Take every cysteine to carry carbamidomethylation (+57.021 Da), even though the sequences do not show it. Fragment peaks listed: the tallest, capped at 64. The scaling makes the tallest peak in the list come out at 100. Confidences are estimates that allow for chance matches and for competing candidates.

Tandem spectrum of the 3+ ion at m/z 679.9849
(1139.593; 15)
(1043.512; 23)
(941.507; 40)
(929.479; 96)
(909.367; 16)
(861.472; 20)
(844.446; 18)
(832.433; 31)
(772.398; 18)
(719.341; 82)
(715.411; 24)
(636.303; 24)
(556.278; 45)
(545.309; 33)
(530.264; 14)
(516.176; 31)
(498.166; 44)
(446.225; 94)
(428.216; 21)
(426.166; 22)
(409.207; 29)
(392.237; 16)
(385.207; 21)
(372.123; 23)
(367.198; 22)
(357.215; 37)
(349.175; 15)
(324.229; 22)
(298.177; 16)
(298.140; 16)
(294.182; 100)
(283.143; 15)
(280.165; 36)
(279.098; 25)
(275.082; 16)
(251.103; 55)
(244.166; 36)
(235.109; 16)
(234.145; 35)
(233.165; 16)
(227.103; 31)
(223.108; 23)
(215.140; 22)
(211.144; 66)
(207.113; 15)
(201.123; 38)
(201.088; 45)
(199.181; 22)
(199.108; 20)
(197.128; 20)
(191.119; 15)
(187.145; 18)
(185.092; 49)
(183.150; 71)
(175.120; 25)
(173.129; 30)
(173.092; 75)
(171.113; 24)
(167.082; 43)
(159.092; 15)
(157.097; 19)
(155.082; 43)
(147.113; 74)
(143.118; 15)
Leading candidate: AEPSISYSCNPLYFDFK
Confidence: 99%
Mods: only the fixed ones
Precursor error: +6.8 ppm
Explained intensity: 36%
Bond coverage: 9 of 16
Neutral mass: 2036.933 Da
Order taken from the database: A1-E2, S4-N10
Fragment annotation:
* 294.182 = y2
* 929.479 = y7
* 719.341 = y5
* 173.092 = a2
* 147.113 = y1
* 201.088 = b2
* 556.278 = y4
* 498.166 = int SYSC
* 280.165 = int PSI-H2O
* 832.433 = y6
* 409.207 = y3
* 636.303 = int PLYFD
* 426.166 = int YFD
* 385.207 = int PSIS
* 298.177 = int PSI
* 298.140 = b3

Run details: The analysed material came from Homo sapiens. Recorded for this sample: material: cell line; strain: CAOV3. Proteins were digested with trypsin. The fragmentation method was HCD.